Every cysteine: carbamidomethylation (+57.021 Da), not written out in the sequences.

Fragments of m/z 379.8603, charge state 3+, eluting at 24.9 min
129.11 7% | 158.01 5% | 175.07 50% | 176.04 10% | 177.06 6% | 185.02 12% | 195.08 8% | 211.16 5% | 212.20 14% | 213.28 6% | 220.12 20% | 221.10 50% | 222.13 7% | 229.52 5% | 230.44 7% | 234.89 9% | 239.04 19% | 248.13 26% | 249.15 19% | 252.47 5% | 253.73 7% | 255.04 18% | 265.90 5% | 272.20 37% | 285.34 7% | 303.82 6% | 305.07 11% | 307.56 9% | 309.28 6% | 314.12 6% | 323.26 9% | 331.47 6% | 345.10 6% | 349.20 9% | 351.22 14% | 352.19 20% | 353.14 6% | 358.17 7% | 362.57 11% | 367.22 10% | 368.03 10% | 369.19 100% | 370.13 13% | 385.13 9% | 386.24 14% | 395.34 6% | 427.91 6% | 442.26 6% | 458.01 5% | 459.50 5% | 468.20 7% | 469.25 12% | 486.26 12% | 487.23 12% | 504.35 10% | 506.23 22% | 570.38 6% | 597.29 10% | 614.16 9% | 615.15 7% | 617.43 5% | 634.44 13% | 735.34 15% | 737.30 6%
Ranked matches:
* QHHTQHPPR - very strong, 99%
Mods: none | Calculated monoisotopic mass: 1136.5588 Da | Share of listed intensity explained: 41% | Stretches of unproven order: Q1-H3
Assignments: {"175.07": "y1", "272.20": "y2", "369.19": "y3", "506.23": "y4", "253.73": "y4 2+", "634.44": "y5", "735.34": "y6", "158.01": "y1-NH3", "351.22": "y3-H2O", "352.19": "y3-NH3", "248.13": "b2-H2O", "385.13": "b6 2+ or b3-H2O", "353.14": "y3-NH3 iso1", "370.13": "y3 iso1"}

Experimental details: Sample source (organism): Arabidopsis thaliana. For digestion, trypsin was used. Instrument used: Orbitrap Fusion. Fragment m/z values are accurate only to about 0.5.